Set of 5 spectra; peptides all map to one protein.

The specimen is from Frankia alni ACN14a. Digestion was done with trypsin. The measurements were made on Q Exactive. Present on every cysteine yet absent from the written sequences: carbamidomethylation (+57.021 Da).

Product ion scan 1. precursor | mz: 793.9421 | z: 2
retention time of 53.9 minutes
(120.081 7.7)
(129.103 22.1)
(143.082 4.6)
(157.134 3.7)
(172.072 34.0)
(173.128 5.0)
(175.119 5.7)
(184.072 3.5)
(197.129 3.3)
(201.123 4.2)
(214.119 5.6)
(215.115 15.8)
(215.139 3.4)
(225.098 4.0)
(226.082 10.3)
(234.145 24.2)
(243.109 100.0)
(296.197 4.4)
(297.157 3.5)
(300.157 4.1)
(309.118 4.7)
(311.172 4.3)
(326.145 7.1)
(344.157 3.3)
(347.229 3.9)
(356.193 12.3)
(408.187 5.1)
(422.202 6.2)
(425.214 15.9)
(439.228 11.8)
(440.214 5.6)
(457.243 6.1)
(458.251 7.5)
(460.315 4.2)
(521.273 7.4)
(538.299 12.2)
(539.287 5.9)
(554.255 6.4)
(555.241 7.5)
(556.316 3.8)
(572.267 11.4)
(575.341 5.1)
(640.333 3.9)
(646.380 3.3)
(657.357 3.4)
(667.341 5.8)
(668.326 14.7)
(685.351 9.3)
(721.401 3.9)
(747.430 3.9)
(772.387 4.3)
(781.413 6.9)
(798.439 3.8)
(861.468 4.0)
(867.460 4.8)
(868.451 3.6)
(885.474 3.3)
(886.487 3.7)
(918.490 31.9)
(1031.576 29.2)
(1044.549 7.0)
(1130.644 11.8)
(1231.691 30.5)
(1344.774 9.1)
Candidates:
  NGAITVLGNTADLIKS, 99%
Peak identities:
(120.081 7.7) (?)
(129.103 22.1) (?)
(143.082 4.6) (?)
(157.134 3.7) (?)
(172.072 34.0) (b2)
(173.128 5.0) (internal TV-28)
(175.119 5.7) (?)
(184.072 3.5) (?)
(197.129 3.3) (internal IT-18)
(201.123 4.2) (internal TV)
(214.119 5.6) (?)
(215.115 15.8) (a3)
(215.139 3.4) (internal IT)
(225.098 4.0) (b3-18)
(226.082 10.3) (b3-17)
(234.145 24.2) (y2)
(243.109 100.0) (b3)
(296.197 4.4) (?)
(297.157 3.5) (?)
(300.157 4.1) (internal ADL)
(309.118 4.7) (?)
(311.172 4.3) (?)
(326.145 7.1) (?)
(344.157 3.3) (internal GNTA)
(347.229 3.9) (y3)
(356.193 12.3) (b4)
(408.187 5.1) (?)
(422.202 6.2) (?)
(425.214 15.9) (?)
(439.228 11.8) (b5-18)
(440.214 5.6) (b5-17)
(457.243 6.1) (b5)
(458.251 7.5) (?)
(460.315 4.2) (y4)
(521.273 7.4) (?)
(538.299 12.2) (b6-18)
(539.287 5.9) (b6-17)
(554.255 6.4) (?)
(555.241 7.5) (?)
(556.316 3.8) (?)
(572.267 11.4) (?)
(575.341 5.1) (y5)
(640.333 3.9) (?)
(646.380 3.3) (y6)
(657.357 3.4) (?)
(667.341 5.8) (?)
(668.326 14.7) (?)
(685.351 9.3) (?)
(721.401 3.9) (?)
(747.430 3.9) (y7)
(772.387 4.3) (?)
(781.413 6.9) (?)
(798.439 3.8) (?)
(861.468 4.0) (y8)
(867.460 4.8) (?)
(868.451 3.6) (?)
(885.474 3.3) (?)
(886.487 3.7) (?)
(918.490 31.9) (y9)
(1031.576 29.2) (y10)
(1044.549 7.0) (?)
(1130.644 11.8) (y11)
(1231.691 30.5) (y12)
(1344.774 9.1) (y13)

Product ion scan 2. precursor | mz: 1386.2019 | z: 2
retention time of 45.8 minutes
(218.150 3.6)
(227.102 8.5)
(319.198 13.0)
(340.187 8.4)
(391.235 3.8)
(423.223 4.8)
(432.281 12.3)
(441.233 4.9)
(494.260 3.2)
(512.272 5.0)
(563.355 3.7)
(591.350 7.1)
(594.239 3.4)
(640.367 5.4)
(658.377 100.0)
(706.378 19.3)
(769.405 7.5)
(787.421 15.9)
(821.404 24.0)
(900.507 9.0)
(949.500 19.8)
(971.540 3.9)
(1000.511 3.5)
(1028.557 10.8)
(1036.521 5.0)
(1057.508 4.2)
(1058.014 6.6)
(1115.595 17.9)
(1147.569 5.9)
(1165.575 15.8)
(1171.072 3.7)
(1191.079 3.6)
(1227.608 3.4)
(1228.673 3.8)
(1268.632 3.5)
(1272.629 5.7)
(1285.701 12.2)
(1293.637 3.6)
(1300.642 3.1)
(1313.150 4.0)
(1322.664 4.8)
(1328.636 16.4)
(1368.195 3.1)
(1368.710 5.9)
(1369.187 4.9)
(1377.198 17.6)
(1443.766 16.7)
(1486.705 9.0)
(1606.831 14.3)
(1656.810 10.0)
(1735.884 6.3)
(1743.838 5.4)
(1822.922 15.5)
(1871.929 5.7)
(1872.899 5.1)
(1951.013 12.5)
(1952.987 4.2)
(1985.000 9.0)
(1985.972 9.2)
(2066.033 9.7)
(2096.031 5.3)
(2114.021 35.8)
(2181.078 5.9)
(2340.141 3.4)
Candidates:
  KVYSLDDKSEYGTGLSGALEPELTAK, 99%
Peak identities:
(218.150 3.6) (y2)
(227.102 8.5) (internal EP)
(319.198 13.0) (y3)
(340.187 8.4) (internal LEP)
(391.235 3.8) (b3)
(423.223 4.8) (?)
(432.281 12.3) (y4)
(441.233 4.9) (internal PELT)
(494.260 3.2) (?)
(512.272 5.0) (internal PELTA)
(563.355 3.7) (a5)
(591.350 7.1) (b5)
(594.239 3.4) (?)
(640.367 5.4) (y6-18)
(658.377 100.0) (y6)
(706.378 19.3) (b6)
(769.405 7.5) (y7-18)
(787.421 15.9) (y7)
(821.404 24.0) (b7)
(900.507 9.0) (y8)
(949.500 19.8) (b8)
(971.540 3.9) (y9)
(1000.511 3.5) (?)
(1028.557 10.8) (y10)
(1036.521 5.0) (b9)
(1057.508 4.2) (b20^2)
(1058.014 6.6) (b20^2+i)
(1115.595 17.9) (y11)
(1147.569 5.9) (y22^2)
(1165.575 15.8) (b10)
(1171.072 3.7) (?)
(1191.079 3.6) (y23^2)
(1227.608 3.4) (?)
(1228.673 3.8) (y12)
(1268.632 3.5) (b24-18^2)
(1272.629 5.7) (y24^2)
(1285.701 12.2) (y13)
(1293.637 3.6) (?)
(1300.642 3.1) (a11)
(1313.150 4.0) (b25^2)
(1322.664 4.8) (?)
(1328.636 16.4) (b11)
(1368.195 3.1) (?)
(1368.710 5.9) (?)
(1369.187 4.9) (?)
(1377.198 17.6) (p-18^2)
(1443.766 16.7) (y15)
(1486.705 9.0) (b13)
(1606.831 14.3) (y16)
(1656.810 10.0) (b15)
(1735.884 6.3) (y17)
(1743.838 5.4) (b16)
(1822.922 15.5) (y18)
(1871.929 5.7) (?)
(1872.899 5.1) (?)
(1951.013 12.5) (y19)
(1952.987 4.2) (?)
(1985.000 9.0) (b19)
(1985.972 9.2) (?)
(2066.033 9.7) (y20)
(2096.031 5.3) (b20-18)
(2114.021 35.8) (b20)
(2181.078 5.9) (y21)
(2340.141 3.4) (b22)

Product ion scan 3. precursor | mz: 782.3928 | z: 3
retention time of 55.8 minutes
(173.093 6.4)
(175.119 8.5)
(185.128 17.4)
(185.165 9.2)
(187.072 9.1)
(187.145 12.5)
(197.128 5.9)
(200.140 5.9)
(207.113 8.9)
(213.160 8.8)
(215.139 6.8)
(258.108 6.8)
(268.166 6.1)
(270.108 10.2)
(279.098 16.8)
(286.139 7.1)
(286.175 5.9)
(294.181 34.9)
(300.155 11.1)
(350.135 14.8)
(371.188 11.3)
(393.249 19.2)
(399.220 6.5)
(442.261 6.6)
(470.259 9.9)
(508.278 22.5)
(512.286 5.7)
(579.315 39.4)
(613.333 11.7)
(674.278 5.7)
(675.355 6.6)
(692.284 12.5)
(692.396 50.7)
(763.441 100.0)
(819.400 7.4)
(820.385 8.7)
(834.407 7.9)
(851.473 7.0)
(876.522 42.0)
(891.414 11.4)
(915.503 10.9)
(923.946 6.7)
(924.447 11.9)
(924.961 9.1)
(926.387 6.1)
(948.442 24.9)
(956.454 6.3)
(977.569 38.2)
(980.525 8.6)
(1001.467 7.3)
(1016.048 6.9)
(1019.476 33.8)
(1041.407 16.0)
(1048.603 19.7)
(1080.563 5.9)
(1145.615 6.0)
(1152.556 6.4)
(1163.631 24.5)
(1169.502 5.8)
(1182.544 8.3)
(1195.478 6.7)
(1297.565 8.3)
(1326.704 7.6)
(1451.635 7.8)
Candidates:
  GAKPGTYSGEAYDATLALADVFK, 99%
Peak identities:
(173.093 6.4) (internal AT)
(175.119 8.5) (?)
(185.128 17.4) (internal LA)
(185.165 9.2) (?)
(187.072 9.1) (internal GE)
(187.145 12.5) (internal TL-28)
(197.128 5.9) (y3^2)
(200.140 5.9) (internal AK)
(207.113 8.9) (?)
(213.160 8.8) (?)
(215.139 6.8) (internal TL)
(258.108 6.8) (internal GEA)
(268.166 6.1) (internal ATL-18)
(270.108 10.2) (?)
(279.098 16.8) (internal YD)
(286.139 7.1) (internal ADV)
(286.175 5.9) (internal ATL)
(294.181 34.9) (y2)
(300.155 11.1) (internal LAD)
(350.135 14.8) (internal AYD)
(371.188 11.3) (?)
(393.249 19.2) (y3)
(399.220 6.5) (?)
(442.261 6.6) (?)
(470.259 9.9) (?)
(508.278 22.5) (y4)
(512.286 5.7) (b6)
(579.315 39.4) (y5)
(613.333 11.7) (?)
(674.278 5.7) (?)
(675.355 6.6) (b7)
(692.284 12.5) (?)
(692.396 50.7) (y6)
(763.441 100.0) (y7)
(819.400 7.4) (b9)
(820.385 8.7) (?)
(834.407 7.9) (?)
(851.473 7.0) (?)
(876.522 42.0) (y8)
(891.414 11.4) (?)
(915.503 10.9) (?)
(923.946 6.7) (?)
(924.447 11.9) (?)
(924.961 9.1) (?)
(926.387 6.1) (?)
(948.442 24.9) (b10)
(956.454 6.3) (?)
(977.569 38.2) (y9)
(980.525 8.6) (?)
(1001.467 7.3) (b11-18)
(1016.048 6.9) (?)
(1019.476 33.8) (b11)
(1041.407 16.0) (?)
(1048.603 19.7) (y10)
(1080.563 5.9) (?)
(1145.615 6.0) (y11-18)
(1152.556 6.4) (?)
(1163.631 24.5) (y11)
(1169.502 5.8) (?)
(1182.544 8.3) (b12)
(1195.478 6.7) (?)
(1297.565 8.3) (b13)
(1326.704 7.6) (y12)
(1451.635 7.8) (b15-18)

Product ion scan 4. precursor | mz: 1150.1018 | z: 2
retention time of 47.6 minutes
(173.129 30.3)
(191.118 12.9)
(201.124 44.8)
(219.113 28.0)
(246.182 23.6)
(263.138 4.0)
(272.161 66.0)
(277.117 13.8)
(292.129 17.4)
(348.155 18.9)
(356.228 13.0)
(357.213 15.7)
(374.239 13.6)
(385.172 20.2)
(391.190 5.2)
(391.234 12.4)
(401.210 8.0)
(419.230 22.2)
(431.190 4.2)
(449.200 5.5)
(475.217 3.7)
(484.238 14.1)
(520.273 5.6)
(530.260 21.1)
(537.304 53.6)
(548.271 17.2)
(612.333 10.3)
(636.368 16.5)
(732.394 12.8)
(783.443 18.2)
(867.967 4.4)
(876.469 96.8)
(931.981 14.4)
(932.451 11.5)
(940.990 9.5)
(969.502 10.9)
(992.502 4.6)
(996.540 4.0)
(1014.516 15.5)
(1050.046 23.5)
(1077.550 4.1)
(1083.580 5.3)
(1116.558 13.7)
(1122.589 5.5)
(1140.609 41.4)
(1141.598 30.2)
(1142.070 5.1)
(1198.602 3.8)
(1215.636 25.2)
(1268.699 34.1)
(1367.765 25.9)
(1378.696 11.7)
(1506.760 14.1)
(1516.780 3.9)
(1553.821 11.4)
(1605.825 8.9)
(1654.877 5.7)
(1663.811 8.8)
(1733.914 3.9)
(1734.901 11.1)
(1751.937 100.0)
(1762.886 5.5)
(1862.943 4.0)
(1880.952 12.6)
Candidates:
  TVAFEPTGEVKGSNVFVYQVK, 99%
Peak identities:
(173.129 30.3) (a2)
(191.118 12.9) (internal AF-28)
(201.124 44.8) (b2)
(219.113 28.0) (internal AF)
(246.182 23.6) (y2)
(263.138 4.0) (internal VY)
(272.161 66.0) (b3)
(277.117 13.8) (internal FE)
(292.129 17.4) (internal YQ)
(348.155 18.9) (internal AFE)
(356.228 13.0) (y3-18)
(357.213 15.7) (y3-17)
(374.239 13.6) (y3)
(385.172 20.2) (internal EPTG)
(391.190 5.2) (?)
(391.234 12.4) (a4)
(401.210 8.0) (?)
(419.230 22.2) (b4)
(431.190 4.2) (?)
(449.200 5.5) (?)
(475.217 3.7) (internal FEPT)
(484.238 14.1) (internal PTGEV)
(520.273 5.6) (y4-17)
(530.260 21.1) (b5-18)
(537.304 53.6) (y4)
(548.271 17.2) (b5)
(612.333 10.3) (internal PTGEVK)
(636.368 16.5) (y5)
(732.394 12.8) (?)
(783.443 18.2) (y6)
(867.967 4.4) (y16-17^2)
(876.469 96.8) (y16^2)
(931.981 14.4) (y17-18^2)
(932.451 11.5) (b9)
(940.990 9.5) (y17^2)
(969.502 10.9) (?)
(992.502 4.6) (?)
(996.540 4.0) (y8)
(1014.516 15.5) (y18^2)
(1050.046 23.5) (y19^2)
(1077.550 4.1) (?)
(1083.580 5.3) (y9)
(1116.558 13.7) (?)
(1122.589 5.5) (y10-18)
(1140.609 41.4) (y10)
(1141.598 30.2) (p-17^2)
(1142.070 5.1) (?)
(1198.602 3.8) (b12-18)
(1215.636 25.2) (?)
(1268.699 34.1) (y11)
(1367.765 25.9) (y12)
(1378.696 11.7) (?)
(1506.760 14.1) (?)
(1516.780 3.9) (b15)
(1553.821 11.4) (y14)
(1605.825 8.9) (?)
(1654.877 5.7) (y15)
(1663.811 8.8) (b16)
(1733.914 3.9) (y16-18)
(1734.901 11.1) (y16-17)
(1751.937 100.0) (y16)
(1762.886 5.5) (b17)
(1862.943 4.0) (y17-18)
(1880.952 12.6) (y17)

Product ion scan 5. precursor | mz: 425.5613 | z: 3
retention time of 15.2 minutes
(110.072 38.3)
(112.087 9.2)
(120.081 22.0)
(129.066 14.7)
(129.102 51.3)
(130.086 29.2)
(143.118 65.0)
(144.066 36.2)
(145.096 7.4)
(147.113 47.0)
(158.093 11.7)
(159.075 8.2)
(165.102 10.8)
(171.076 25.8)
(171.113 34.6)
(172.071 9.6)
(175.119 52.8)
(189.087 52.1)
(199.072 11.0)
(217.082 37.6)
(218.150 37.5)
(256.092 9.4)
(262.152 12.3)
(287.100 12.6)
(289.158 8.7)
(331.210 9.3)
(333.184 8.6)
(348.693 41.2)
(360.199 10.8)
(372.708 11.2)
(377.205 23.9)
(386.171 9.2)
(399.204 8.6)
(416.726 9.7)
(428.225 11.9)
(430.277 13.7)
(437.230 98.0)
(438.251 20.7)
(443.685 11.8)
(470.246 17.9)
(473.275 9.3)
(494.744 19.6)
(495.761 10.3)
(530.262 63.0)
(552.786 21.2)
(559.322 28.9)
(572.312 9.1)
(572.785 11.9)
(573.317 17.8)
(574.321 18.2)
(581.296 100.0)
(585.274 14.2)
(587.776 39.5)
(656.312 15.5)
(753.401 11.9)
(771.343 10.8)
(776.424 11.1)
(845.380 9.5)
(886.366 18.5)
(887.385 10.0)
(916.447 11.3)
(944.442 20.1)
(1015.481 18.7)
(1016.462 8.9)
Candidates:
  LGNDVSRESVAK, 99%
Peak identities:
(110.072 38.3) (?)
(112.087 9.2) (Imm-R-17)
(120.081 22.0) (?)
(129.066 14.7) (?)
(129.102 51.3) (y1-18)
(130.086 29.2) (y1-17)
(143.118 65.0) (a2)
(144.066 36.2) (?)
(145.096 7.4) (?)
(147.113 47.0) (y1)
(158.093 11.7) (?)
(159.075 8.2) (?)
(165.102 10.8) (?)
(171.076 25.8) (?)
(171.113 34.6) (b2)
(172.071 9.6) (?)
(175.119 52.8) (?)
(189.087 52.1) (?)
(199.072 11.0) (?)
(217.082 37.6) (?)
(218.150 37.5) (y2)
(256.092 9.4) (?)
(262.152 12.3) (?)
(287.100 12.6) (internal GND)
(289.158 8.7) (?)
(331.210 9.3) (?)
(333.184 8.6) (?)
(348.693 41.2) (?)
(360.199 10.8) (?)
(372.708 11.2) (?)
(377.205 23.9) (?)
(386.171 9.2) (?)
(399.204 8.6) (?)
(416.726 9.7) (?)
(428.225 11.9) (?)
(430.277 13.7) (?)
(437.230 98.0) (?)
(438.251 20.7) (y8^2)
(443.685 11.8) (?)
(470.246 17.9) (?)
(473.275 9.3) (?)
(494.744 19.6) (?)
(495.761 10.3) (y9^2)
(530.262 63.0) (?)
(552.786 21.2) (y10^2)
(559.322 28.9) (?)
(572.312 9.1) (?)
(572.785 11.9) (y11-17^2)
(573.317 17.8) (?)
(574.321 18.2) (?)
(581.296 100.0) (y11^2)
(585.274 14.2) (?)
(587.776 39.5) (?)
(656.312 15.5) (?)
(753.401 11.9) (?)
(771.343 10.8) (?)
(776.424 11.1) (y7)
(845.380 9.5) (?)
(886.366 18.5) (?)
(887.385 10.0) (?)
(916.447 11.3) (?)
(944.442 20.1) (?)
(1015.481 18.7) (?)
(1016.462 8.9) (?)

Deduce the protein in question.
Branched-chain amino acid ABC transporter (FRAAL0725, Q0RSR2).

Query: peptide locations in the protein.
KVYSLDDKSEYGTGLSGALEPELTAK (159-184), GAKPGTYSGEAYDATLALADVFK (290-312), LGNDVSRESVAK (314-325), TVAFEPTGEVKGSNVFVYQVK (338-358), NGAITVLGNTADLIKS (359-374).

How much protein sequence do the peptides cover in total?
26% of the sequence (98 out of 374 residues).